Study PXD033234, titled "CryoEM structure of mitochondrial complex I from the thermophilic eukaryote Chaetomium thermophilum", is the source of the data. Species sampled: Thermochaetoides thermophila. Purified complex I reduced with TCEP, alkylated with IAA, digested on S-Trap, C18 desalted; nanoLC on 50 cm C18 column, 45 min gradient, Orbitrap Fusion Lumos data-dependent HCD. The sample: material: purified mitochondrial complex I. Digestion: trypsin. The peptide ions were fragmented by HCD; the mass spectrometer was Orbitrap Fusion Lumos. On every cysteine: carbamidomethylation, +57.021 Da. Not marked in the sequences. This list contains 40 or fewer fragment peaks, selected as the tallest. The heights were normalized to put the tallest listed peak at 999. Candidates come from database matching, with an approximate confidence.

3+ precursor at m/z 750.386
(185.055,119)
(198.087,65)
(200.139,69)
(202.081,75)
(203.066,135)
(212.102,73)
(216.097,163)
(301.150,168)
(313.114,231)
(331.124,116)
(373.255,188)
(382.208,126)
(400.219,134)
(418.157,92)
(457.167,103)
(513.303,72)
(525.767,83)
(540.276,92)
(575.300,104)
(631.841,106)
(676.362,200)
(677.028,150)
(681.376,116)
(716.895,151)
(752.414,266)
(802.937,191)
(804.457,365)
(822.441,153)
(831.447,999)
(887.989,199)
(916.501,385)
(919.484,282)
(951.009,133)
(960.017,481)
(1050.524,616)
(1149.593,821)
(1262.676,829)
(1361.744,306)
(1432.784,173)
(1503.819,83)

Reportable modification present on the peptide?
None.

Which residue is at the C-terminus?
R (arginine).

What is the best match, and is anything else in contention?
{"DSQSGLGTAAVIVMDKSTDVVR": "99%"}

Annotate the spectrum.
| m/z | ion |
|---|---|
| 185.055 | b2-H2O |
| 198.087 | int(SQ-H2O) |
| 203.066 | b2 |
| 216.097 | int(SQ) |
| 301.150 | int(GTAA) |
| 313.114 | b3-H2O |
| 331.124 | b3 |
| 373.255 | y3 |
| 418.157 | b4 |
| 457.167 | b5-H2O |
| 525.767 | y9^2+ |
| 575.300 | y10^2+ |
| 631.841 | y11^2+ |
| 676.362 | y6 |
| 681.376 | y12^2+ |
| 716.895 | y13^2+ |
| 752.414 | y14^2+ |
| 802.937 | y15^2+ |
| 804.457 | y7 |
| 822.441 | y16-H2O^2+ |
| 831.447 | y16^2+ |
| 887.989 | y17^2+ |
| 916.501 | y18^2+ |
| 919.484 | y8 |
| 951.009 | y19-H2O^2+ |
| 960.017 | y19^2+ |
| 1050.524 | y9 |
| 1149.593 | y10 |
| 1262.676 | y11 |
| 1361.744 | y12 |
| 1432.784 | y13 |
| 1503.819 | y14 |

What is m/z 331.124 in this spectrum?
m/z 331.124 = b3; the first 3 residues (DSQ), charge 1+.

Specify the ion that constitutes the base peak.
m/z: 831.447 | Ion: y16^2+ | Description: the last 16 residues (GTAAVIVMDKSTDVVR), charge 2+